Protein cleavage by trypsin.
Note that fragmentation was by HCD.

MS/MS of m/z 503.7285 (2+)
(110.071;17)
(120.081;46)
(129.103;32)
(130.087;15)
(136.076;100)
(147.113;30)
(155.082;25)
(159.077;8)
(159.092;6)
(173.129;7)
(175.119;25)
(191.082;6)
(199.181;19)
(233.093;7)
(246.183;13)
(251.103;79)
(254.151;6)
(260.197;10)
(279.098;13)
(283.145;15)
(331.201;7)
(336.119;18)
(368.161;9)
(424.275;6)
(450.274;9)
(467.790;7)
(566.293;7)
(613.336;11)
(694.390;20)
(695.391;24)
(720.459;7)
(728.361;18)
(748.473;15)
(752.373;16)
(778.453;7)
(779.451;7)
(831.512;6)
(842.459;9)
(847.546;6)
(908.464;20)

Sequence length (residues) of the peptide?
Length: 8 residues.

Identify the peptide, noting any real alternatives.
DYDYGFVK, probability 0.99

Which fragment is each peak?
147.113 y1
246.183 y2
450.274 y4
613.336 y5
728.361 y6
279.098 b2
129.103 y1-H2O
130.087 y1-NH3
251.103 a2
336.119 internal-DYG
368.161 internal-YGF
120.081 F immonium
136.076 Y immonium

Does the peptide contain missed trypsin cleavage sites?
No.

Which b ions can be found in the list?
b2.